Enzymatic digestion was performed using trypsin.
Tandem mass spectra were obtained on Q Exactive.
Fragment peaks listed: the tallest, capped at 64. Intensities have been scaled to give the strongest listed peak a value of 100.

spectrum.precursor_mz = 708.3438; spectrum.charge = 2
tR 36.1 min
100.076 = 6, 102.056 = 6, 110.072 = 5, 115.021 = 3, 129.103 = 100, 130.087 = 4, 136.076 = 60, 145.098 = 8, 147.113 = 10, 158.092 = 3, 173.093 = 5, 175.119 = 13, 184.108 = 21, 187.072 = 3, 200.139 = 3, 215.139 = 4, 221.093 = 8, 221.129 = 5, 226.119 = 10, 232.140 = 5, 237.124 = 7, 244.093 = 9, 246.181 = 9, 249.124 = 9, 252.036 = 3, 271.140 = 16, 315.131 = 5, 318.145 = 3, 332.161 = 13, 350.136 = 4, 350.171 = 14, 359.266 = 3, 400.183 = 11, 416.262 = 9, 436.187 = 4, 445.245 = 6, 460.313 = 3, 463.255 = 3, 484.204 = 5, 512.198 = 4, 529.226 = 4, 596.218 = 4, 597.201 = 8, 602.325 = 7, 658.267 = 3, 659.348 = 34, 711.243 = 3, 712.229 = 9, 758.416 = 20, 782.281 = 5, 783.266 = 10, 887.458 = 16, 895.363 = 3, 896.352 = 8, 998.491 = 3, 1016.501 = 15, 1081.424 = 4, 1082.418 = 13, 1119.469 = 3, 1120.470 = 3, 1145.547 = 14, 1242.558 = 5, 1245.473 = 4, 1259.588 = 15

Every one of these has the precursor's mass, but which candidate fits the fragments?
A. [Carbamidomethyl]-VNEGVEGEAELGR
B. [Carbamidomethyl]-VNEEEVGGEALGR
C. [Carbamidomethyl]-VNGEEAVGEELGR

B, [Carbamidomethyl]-VNEEEVGGEALGR. A count of matched b and y ions gives 7 for A, 14 for B and 5 for C.

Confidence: 85%
What each peak is: 102.056 is imm(E), 129.103 is a1+, 158.092 is y1-NH3+, 175.119 is y1+, 187.072 is int. GE, 232.140 is y2+, 244.093 is int. NE, 271.140 is b2+, 315.131 is int. GGEA, 400.183 is b3+, 416.262 is y4+, 512.198 is b4-NH3+, 529.226 is b4+, 602.325 is y6+, 658.267 is b5+, 659.348 is y7+, 758.416 is y8+, 887.458 is y9+, 998.491 is y10-H2O+, 1016.501 is y10+, 1145.547 is y11+, 1242.558 is y12-NH3+, 1259.588 is y12+